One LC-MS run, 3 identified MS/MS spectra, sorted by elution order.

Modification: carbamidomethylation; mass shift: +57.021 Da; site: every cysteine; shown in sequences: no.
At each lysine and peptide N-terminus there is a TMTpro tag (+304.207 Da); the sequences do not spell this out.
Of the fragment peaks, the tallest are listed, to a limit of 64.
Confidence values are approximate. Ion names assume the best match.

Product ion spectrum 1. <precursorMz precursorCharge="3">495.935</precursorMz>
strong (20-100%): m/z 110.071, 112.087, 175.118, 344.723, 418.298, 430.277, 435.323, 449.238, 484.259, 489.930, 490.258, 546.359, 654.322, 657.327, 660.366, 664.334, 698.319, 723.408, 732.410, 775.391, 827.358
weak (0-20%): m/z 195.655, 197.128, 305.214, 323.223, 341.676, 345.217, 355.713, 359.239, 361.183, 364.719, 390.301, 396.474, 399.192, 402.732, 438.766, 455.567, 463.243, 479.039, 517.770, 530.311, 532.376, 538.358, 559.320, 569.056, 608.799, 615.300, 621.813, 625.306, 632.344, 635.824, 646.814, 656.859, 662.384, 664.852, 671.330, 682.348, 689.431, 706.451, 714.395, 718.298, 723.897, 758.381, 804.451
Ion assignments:
R-NH3 immonium 112.087
y1 175.118
tag ion 305.214
y6^2 341.676
b3^2 345.217
y3 359.239
a1 390.301
y7^2 399.192
b4^2 402.732
b1 418.298
y4 430.277
prec-H2O^3 489.930
prec-NH3^3 490.258
y6-H2O 664.334
y6 682.348
b3 689.431
b4 804.451
Best match: LRDDTEAAIR and a sodium ion in place of a proton (+21.982 Da), position not fixed by the fragments - 90%
From protein: Neurofilament medium polypeptide (NEFM, P07197)

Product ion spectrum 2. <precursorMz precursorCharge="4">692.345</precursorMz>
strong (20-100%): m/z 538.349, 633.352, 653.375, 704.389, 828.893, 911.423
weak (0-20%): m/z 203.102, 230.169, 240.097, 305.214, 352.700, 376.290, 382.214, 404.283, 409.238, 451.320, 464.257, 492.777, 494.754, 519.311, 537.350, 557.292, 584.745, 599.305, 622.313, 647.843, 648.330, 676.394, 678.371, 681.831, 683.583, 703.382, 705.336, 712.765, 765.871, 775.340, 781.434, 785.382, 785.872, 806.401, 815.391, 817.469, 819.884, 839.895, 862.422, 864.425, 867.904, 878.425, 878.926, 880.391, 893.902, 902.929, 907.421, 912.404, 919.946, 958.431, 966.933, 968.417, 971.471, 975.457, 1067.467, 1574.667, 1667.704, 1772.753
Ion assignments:
tag ion 305.214
a1 376.290
y4-H2O^2 382.214
b1 404.283
y1 451.320
b2 519.311
y2 538.349
b3 633.352
y3 653.375
a4 676.394
b4 704.389
y4 781.434
b5 817.469
y13^2 867.904
y14^2 911.423
y15-NH3^2 966.933
y15^2 975.457
Best match: VDNALQSGNSQESVTEQDSK plus a sodium ion in place of a proton (+21.982 Da), site not determined - 90%

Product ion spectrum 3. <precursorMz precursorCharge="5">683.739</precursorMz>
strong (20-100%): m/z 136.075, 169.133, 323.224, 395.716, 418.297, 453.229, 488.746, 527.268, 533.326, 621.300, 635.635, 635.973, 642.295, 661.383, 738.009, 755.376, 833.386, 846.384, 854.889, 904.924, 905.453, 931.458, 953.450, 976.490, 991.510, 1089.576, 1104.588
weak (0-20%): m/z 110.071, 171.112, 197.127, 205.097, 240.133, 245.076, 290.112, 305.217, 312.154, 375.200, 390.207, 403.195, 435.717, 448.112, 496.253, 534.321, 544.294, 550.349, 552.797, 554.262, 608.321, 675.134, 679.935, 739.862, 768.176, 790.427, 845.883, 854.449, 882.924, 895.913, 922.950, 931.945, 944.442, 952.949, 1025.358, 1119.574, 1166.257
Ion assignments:
H immonium 110.071
Y immonium 136.075
internal PV-CO 169.133
internal LG 171.112
internal PV 197.127
internal ED 245.076
tag ion 305.217
internal PVD 312.154
y4 390.207
b1 418.297
internal DDGC 448.112
y9^2 496.253
y5 527.268
b2 533.326
y10^2 552.797
y6 642.295
b3 661.383
prec-NH3^5 679.935
y7 755.376
b4 790.427
y15-NH3^2 845.883
y15-NH3^2 13C 846.384
y8 854.449
b5 905.453
b6 976.490
y9 991.510
b7 1089.576
y10 1104.588
Best match: LDQEDALLGSYPVDDGCRIHVIDHSGAR isolated at M+2 - 90%
Mods: only the fixed ones
Matched intensity: 54%
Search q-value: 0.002
From protein: Tubulin-folding cofactor B (TBCB, Q99426)

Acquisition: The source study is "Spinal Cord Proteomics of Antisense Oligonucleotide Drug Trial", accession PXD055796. Sample species: Homo sapiens. Conditions of this sample: run type: fraction series; material: spinal cord tissue; extract: high-pH reversed-phase peptide fraction; fraction: 49. Proteolysis: trypsin. Data were collected with HCD fragmentation on Orbitrap Astral.